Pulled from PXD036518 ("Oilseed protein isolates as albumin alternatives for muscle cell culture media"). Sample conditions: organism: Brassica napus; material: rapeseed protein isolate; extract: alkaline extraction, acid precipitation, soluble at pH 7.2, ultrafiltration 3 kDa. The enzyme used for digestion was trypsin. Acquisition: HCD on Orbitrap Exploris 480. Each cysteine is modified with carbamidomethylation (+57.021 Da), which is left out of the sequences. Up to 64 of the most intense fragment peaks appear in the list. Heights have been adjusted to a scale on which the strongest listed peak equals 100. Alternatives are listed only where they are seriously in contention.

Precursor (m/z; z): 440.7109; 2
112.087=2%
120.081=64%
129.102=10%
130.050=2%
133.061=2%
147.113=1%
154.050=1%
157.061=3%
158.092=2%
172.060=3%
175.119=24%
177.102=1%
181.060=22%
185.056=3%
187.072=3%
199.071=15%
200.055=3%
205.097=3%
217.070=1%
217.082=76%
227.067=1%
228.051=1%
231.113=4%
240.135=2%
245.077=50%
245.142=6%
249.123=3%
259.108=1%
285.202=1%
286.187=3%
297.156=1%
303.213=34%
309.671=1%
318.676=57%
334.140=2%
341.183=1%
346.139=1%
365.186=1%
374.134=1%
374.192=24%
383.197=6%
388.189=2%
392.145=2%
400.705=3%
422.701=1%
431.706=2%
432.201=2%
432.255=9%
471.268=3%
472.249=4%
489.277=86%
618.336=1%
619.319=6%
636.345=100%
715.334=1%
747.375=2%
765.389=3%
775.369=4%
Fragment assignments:
- 112.087: R-NH3 immonium
- 120.081: F immonium
- 158.092: y1-NH3
- 175.119: y1
- 177.102: FG-CO internal
- 187.072: GE internal
- 205.097: FG internal
- 217.082: a2
- 227.067: b2-H2O
- 245.077: b2
- 245.142: y4^2
- 285.202: y2-H2O
- 286.187: y2-NH3
- 303.213: y2
- 309.671: y5-H2O^2
- 318.676: y5^2
- 334.140: EFG internal
- 374.134: b3-H2O
- 374.192: y6-H2O^2
- 383.197: y6^2
- 392.145: b3
- 431.706: prec-H2O^2
- 432.201: prec-NH3^2
- 432.255: y3
- 471.268: y4-H2O
- 472.249: y4-NH3
- 489.277: y4
- 618.336: y5-H2O
- 619.319: y5-NH3
- 636.345: y5
- 747.375: y6-H2O
- 765.389: y6
Leading candidate: DEFGEKR
Match confidence: 99%
Modified residues: none | Chemical formula: C37H57N11O14 | Mass error: -1.6 ppm | Share of listed intensity explained: 86% | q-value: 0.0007 | Observed mass: 879.407 Da